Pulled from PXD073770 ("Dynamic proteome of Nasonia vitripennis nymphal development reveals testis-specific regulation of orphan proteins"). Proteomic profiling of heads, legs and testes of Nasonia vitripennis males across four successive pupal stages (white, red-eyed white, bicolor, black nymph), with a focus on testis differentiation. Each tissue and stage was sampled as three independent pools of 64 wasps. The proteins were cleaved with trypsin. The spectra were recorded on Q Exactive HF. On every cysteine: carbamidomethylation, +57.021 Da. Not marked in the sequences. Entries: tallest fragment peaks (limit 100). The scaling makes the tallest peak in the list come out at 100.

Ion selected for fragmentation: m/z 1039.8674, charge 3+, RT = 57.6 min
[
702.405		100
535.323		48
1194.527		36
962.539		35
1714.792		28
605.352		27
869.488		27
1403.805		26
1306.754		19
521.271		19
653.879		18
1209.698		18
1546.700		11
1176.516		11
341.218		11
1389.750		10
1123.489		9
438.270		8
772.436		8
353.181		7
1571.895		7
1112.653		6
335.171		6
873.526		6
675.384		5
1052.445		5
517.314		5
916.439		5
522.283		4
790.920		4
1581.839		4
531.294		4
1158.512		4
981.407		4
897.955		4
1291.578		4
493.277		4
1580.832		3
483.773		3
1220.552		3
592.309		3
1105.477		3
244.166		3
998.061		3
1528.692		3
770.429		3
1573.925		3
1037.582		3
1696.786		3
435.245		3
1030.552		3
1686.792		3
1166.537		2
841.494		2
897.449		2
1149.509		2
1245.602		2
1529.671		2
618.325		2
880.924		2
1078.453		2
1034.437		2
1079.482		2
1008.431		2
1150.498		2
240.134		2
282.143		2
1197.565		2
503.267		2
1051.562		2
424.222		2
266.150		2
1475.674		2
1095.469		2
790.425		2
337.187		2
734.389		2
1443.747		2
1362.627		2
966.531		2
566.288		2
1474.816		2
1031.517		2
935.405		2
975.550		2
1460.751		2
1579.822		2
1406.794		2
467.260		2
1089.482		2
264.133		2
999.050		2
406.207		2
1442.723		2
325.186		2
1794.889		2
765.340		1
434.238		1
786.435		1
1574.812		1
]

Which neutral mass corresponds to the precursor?
3116.580 Da, where the mass equals 3 times (m/z − 1.00728).

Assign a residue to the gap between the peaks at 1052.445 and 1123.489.
Subtraction gives 71.044, which matches the residue mass of alanine (A) (71.037).

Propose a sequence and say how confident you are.
- DYKDDGSTVAAAPPSAPAPPPPAAPAAVPPPPK 99%

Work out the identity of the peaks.
- y15++, 702.405
- y5+, 535.323
- b12+, 1194.527
- y21++, 962.539
- b18+, 1714.792
- y13++, 605.352
- y15+, 1403.805
- y14+, 1306.754
- PPSAPA internal, 521.271
- y14++, 653.879
- y13+, 1209.698
- b16+, 1546.700
- b12-H2O+, 1176.516
- y3+, 341.218
- b11+, 1123.489
- y4+, 438.270
- APPS internal, 353.181
- y17+, 1571.895
- y12+, 1112.653
- y9+, 873.526
- b10+, 1052.445
- PPPPAA internal, 531.294
- b9+, 981.407
- b13+, 1291.578
- b11-H2O+, 1105.477
- y2+, 244.166
- y22++, 998.061
- b16-H2O+, 1528.692
- b18-H2O+, 1696.786
- a18+, 1686.792
- a12+, 1166.537
- b16-NH3+, 1529.671
- b10-H2O+, 1034.437
- AAP internal, 240.134
- PPS internal, 282.143
- PSAPA internal, 424.222
- APP internal, 266.150
- b15+, 1475.674
- AAPP internal, 337.187
- PPS-H2O internal, 264.133
- b16-NH3++, 765.340
- PPPAA internal, 434.238

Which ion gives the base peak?
m/z 702.405 = y15++; the last 15 residues (PPPPAAPAAVPPPPK), charge 2+.